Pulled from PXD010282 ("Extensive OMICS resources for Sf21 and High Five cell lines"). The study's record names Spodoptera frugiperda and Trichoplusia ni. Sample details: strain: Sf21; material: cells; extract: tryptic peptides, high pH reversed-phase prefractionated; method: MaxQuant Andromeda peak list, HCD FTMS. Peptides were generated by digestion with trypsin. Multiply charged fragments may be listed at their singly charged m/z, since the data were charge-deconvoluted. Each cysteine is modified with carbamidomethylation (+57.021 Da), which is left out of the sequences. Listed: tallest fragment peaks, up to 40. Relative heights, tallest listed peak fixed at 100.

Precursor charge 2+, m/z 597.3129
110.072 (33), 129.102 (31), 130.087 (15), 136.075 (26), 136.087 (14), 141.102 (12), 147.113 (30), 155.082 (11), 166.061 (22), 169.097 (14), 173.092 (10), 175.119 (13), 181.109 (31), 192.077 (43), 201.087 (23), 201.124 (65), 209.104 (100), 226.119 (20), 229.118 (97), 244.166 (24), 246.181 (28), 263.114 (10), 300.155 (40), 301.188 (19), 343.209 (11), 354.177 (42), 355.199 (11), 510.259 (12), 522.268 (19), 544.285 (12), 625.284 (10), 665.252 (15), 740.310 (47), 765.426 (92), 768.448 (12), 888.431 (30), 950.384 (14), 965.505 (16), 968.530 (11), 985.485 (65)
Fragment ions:
mz,ion
129.102,y1-H2O
130.087,y1-NH3
147.113,y1
201.124,a2
229.118,b2
244.166,y2
300.155,b3
354.177,internal PQQ
355.199,y3-NH3
522.268,internal PAPQQ
765.426,y7
965.505,y9
Putative peptide: VEAEPAPQQPK [almost certain]
Modifications: none | Theoretical neutral mass: 1192.6088 Da | Measured neutral mass: 1192.611 Da | Order not fixed by the main ion series: V1-E2, P5-Q9